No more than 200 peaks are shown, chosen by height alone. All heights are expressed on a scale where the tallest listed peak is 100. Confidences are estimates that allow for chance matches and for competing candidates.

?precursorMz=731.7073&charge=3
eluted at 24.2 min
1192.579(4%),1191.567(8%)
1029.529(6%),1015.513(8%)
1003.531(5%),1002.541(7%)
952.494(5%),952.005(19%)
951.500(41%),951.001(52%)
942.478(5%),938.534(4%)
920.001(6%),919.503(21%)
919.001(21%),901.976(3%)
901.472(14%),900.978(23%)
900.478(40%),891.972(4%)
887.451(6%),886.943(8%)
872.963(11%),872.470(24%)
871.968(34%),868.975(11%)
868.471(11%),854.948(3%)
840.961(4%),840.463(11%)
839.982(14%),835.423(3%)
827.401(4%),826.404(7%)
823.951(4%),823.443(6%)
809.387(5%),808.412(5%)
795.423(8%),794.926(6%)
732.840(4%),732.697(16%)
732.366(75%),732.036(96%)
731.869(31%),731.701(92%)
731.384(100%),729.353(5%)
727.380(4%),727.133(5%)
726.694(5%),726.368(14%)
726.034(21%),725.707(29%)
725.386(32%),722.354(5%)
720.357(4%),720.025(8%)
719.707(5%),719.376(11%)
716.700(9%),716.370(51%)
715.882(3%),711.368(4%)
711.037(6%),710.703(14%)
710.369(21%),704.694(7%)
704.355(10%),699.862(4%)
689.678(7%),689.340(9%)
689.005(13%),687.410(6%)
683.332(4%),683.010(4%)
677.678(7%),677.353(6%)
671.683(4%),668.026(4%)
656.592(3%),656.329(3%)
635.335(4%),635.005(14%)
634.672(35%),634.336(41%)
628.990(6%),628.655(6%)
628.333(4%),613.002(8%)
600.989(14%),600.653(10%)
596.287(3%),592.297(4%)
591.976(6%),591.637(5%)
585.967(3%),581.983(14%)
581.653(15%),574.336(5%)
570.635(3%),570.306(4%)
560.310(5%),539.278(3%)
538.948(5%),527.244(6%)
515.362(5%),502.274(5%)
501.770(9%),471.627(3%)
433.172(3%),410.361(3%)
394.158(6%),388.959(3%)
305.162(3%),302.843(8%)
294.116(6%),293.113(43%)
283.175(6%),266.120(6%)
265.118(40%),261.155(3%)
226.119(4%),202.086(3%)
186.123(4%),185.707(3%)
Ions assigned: a2 at 265.118, a2 iso1 at 266.120, internal GKP at 283.175, b2 at 293.113, b2 iso1 at 294.116, b3 at 394.158, b4-18 at 433.172, y9^2+ at 501.770, y9^2+ iso1 at 502.274, y4 at 515.362, b12^2+ at 596.287, y18^3+ at 600.653, y18^3+ iso1 at 600.989, y19^3+ at 634.336, y19^3+ iso1 at 634.672, y19^3+ iso2 at 635.005, y19^3+ iso3 at 635.335, y20^3+ at 677.353, y6 at 687.410, precursor-64^3+ at 710.369, precursor-64^3+ iso1 at 710.703, precursor-64^3+ iso2 at 711.037, precursor-64^3+ iso3 at 711.368, y13^2+ at 715.882, precursor-18^3+ at 725.707, precursor-18^3+ iso1 at 726.034, precursor-18^3+ iso2 at 726.368, precursor^3+ at 731.701, precursor^3+ iso1 at 732.036, precursor^3+ iso2 at 732.366, precursor^3+ iso3 at 732.697, y15^2+ at 794.926, y15^2+ iso1 at 795.423, y16^2+ at 823.443, y16^2+ iso1 at 823.951, y18-64^2+ at 868.471, y18-64^2+ iso1 at 868.975, y17^2+ at 871.968, y17^2+ iso1 at 872.470, y18-17^2+ at 891.972, y18^2+ at 900.478, y18^2+ iso1 at 900.978, y18^2+ iso2 at 901.472, y18^2+ iso3 at 901.976, y19-64^2+ at 919.001, y19-64^2+ iso1 at 919.503, y19-64^2+ iso2 at 920.001, y9-64 at 938.534, y19-17^2+ at 942.478, y19^2+ at 951.001, y19^2+ iso1 at 951.500, y19^2+ iso2 at 952.005, y9 at 1002.541, y20^2+ at 1015.513, b12 at 1191.567, b12 iso1 at 1192.579
Possible sequences:
#1 YETGPGGTSRGKPAM(+15.99)GDVLRK (90%)
Mods: oxidation on M15
Formula: C92H153N29O31S
Backbone bonds with an ion: 10 of 20
Protein: FMR1-interacting protein NUFIP2 (Nufip2, Q5F2E7)
Protein's organism: Mus musculus
Neutral mass: 2192.100 Da
Order not shown by the fragments: G7-T8, S9-K12, P13-M15, G16-D17, V18-K21

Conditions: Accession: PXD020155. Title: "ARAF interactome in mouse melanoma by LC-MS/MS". This sample is of Mus musculus origin. Proteins were digested with trypsin. Acquisition: HCD on Q Exactive HF-X.